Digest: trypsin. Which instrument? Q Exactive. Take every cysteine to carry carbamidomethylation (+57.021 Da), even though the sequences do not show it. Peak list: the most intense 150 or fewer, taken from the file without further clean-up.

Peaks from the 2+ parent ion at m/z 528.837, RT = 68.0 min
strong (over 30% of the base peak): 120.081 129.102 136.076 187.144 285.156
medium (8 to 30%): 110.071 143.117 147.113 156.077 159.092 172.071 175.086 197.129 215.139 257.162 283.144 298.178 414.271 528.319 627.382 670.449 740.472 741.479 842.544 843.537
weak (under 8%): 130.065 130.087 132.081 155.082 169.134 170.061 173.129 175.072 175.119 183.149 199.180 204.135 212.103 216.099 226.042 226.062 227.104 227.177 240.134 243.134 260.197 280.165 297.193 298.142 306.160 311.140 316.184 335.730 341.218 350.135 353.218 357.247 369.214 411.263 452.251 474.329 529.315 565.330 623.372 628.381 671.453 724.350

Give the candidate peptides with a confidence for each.
TLTAPVTLIK, 99%

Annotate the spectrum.
147.113 [y1], 260.197 [y2], 474.329 [y4], 670.449 [y6], 335.730 [y6(2+)], 215.139 [b2], 316.184 [b3], 129.102 [y1-18], 130.087 [y1-17], 197.129 [b2-18], 298.178 [b3-18], 369.214 [b4-18], 565.330 [b6-18], 187.144 [a2], 411.263 [int(PVTL)], 671.453 [y6+i]

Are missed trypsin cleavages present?
Zero missed sites.

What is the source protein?
Phosphoinositide phospholipase C (A0A3Q7HNU0), residues 737 to 746; it is shared, with other genes numbering 2.